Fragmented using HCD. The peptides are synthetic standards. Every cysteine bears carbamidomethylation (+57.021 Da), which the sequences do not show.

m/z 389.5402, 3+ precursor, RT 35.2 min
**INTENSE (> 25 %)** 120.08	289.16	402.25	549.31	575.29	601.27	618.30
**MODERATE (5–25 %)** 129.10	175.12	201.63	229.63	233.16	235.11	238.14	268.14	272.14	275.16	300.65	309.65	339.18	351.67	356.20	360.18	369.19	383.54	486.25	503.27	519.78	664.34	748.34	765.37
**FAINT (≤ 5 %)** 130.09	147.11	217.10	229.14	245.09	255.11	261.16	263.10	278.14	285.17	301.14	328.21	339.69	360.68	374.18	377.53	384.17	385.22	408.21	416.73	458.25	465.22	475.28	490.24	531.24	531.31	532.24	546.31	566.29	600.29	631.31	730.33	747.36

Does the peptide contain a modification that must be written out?
No modifications to list.

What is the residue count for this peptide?
Residues: 9.

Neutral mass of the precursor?
1165.599 Da = 3 × (m/z − 1.00728).

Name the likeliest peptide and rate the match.
QRAFDFLNR [0.99]

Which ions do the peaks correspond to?
- y3, 402.25
- y2, 289.16
- immonium F, 120.08
- b5, 618.30
- y4, 549.31
- b5-NH3, 601.27
- b6, 765.37
- b5-H2O 2+, 300.65
- y5, 664.34
- b4-NH3, 486.25
- y2-NH3, 272.14
- precursor-H2O 3+, 383.54
- b3, 356.20
- y1, 175.12
- b4, 503.27
- b5 2+, 309.65
- y4 2+, 275.16
- b3-NH3, 339.18
- b6-NH3, 748.34
- internal-FD-CO, 235.11
- internal-FL-CO, 233.16
- b2-NH3, 268.14
- y3 2+, 201.63
- y8 2+, 519.78
- y3-NH3, 385.22
- a4, 475.28
- b2, 285.17
- internal-FD, 263.10
- b5-H2O, 600.29
- b5-NH3 2+, 301.14
- b6-H2O, 747.36
- a3, 328.21
- b6-H2O 2+, 374.18
- internal-FL, 261.16
- internal-RAFD, 490.24